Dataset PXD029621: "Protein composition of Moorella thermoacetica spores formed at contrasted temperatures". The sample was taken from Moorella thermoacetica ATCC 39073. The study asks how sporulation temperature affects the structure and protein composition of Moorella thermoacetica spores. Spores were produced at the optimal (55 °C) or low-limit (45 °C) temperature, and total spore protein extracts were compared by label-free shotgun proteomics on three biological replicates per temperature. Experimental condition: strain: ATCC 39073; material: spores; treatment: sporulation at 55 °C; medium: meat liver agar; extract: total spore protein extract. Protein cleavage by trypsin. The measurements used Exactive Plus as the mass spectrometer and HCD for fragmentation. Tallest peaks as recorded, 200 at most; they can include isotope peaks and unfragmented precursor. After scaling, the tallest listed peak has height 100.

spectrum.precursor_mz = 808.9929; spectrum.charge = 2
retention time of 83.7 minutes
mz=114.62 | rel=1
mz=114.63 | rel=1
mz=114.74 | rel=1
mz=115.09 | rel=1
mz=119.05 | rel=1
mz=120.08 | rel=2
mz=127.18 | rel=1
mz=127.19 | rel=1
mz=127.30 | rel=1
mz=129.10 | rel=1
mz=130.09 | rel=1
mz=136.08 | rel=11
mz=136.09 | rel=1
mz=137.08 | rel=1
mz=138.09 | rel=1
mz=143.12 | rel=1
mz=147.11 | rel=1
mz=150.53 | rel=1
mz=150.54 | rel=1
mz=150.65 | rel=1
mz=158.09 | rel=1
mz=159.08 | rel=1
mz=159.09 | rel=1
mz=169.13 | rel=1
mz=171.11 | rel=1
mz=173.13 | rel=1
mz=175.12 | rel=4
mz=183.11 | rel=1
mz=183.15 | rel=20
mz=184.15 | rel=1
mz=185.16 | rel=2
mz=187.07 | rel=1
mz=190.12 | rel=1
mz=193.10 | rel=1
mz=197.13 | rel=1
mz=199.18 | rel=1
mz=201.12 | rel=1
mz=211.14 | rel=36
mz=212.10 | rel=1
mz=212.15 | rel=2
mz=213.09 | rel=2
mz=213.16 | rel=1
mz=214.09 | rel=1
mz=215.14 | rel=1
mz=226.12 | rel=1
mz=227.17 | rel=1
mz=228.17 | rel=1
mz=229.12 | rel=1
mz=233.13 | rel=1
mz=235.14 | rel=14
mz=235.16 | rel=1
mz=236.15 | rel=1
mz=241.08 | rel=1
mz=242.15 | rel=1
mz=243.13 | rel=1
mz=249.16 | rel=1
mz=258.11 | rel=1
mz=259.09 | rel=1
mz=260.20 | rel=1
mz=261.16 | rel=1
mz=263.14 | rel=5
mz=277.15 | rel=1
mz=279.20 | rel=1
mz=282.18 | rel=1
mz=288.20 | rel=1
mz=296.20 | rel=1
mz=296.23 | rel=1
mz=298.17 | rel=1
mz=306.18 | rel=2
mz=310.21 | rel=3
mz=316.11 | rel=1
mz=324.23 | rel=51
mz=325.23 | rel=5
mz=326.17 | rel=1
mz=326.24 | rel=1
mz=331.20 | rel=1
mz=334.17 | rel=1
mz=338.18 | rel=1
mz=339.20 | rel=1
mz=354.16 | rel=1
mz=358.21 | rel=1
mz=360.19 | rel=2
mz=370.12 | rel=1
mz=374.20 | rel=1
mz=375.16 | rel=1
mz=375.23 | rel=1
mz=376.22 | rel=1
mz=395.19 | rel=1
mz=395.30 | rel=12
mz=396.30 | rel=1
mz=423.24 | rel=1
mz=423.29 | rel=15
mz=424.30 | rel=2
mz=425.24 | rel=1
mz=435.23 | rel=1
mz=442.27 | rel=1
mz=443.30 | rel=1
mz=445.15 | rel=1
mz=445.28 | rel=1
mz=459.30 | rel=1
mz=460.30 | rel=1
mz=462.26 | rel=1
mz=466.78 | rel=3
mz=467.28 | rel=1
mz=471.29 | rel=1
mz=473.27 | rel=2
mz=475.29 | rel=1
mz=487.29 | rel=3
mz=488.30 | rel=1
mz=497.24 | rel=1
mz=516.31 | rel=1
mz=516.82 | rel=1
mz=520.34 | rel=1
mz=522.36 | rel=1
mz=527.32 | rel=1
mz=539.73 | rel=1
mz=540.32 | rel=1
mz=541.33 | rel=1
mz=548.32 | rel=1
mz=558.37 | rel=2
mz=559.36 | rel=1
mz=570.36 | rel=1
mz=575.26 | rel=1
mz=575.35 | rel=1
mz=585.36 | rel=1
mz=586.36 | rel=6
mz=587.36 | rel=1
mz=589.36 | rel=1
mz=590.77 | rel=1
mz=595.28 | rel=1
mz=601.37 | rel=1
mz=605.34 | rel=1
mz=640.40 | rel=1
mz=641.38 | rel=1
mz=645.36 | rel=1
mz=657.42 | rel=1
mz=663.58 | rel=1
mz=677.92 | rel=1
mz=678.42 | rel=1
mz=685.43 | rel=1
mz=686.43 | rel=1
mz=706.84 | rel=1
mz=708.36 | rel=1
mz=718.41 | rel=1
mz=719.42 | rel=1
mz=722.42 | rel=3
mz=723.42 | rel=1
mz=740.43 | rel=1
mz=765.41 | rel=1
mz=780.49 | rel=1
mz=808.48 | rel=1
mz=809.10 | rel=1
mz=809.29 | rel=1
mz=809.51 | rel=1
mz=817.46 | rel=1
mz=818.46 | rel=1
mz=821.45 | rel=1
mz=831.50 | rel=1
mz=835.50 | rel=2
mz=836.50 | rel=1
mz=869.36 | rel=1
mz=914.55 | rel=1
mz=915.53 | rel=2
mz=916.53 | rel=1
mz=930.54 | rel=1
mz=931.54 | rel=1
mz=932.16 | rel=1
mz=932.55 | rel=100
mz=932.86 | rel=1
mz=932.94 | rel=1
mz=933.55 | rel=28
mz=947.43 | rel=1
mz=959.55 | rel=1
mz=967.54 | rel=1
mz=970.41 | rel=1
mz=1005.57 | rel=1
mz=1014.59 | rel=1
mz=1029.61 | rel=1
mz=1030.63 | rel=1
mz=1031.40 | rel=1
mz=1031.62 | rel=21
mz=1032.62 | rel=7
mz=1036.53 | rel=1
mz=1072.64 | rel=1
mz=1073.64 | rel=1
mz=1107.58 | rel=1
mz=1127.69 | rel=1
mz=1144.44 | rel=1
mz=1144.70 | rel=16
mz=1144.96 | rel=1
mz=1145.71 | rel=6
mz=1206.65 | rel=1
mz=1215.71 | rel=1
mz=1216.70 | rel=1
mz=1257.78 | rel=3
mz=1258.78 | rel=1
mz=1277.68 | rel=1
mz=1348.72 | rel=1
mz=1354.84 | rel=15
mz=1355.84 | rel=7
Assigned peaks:
175.12 y1
288.20 y2
375.23 y3
462.26 y4
575.35 y5
722.42 y6
835.50 y7
932.55 y8
466.78 y8++
1031.62 y9
516.31 y9++
1144.70 y10
1257.78 y11
1354.84 y12
677.92 y12++
263.14 b2
360.19 b3
473.27 b4
586.36 b5
685.43 b6
158.09 y1-NH3
358.21 y3-NH3
914.55 y8-H2O
915.53 y8-NH3
1014.59 y9-NH3
1127.69 y10-NH3
235.14 a2
445.28 a4
169.13 internal-VP-CO
173.13 internal-LS-CO
183.11 internal-LS-H2O
183.15 internal-PL-CO
185.16 internal-LV-CO
197.13 internal-VP
199.18 internal-LL-CO
201.12 internal-LS
211.14 internal-PL
213.16 internal-LV
227.17 internal-LL
261.16 internal-IF
310.21 internal-VPL
324.23 internal-PLL
326.24 internal-LLV
423.29 internal-VPLL
471.29 internal-PIFL
520.34 internal-PLLVP
645.36 internal-PIFLSS
120.08 imm. F
136.08 imm. Y
137.08 imm. Y iso1
184.15 internal-PL-CO iso1
212.15 internal-PL iso1
236.15 a2 iso1
325.23 internal-PLL iso1
424.30 internal-VPLL iso1
467.28 y8++ iso1
516.82 y9++ iso1
587.36 b5 iso1
678.42 y12++ iso1
686.43 b6 iso1
723.42 y6 iso1
836.50 y7 iso1
916.53 y8-NH3 iso1
933.55 y8 iso1
1032.62 y9 iso1
1145.71 y10 iso1
1258.78 y11 iso1
1355.84 y12 iso1
First choice: YVPLLVPIFLSSIR [99%]
PTMs: none
Molecular formula: C80H129N17O18
Bond coverage: 12 of 13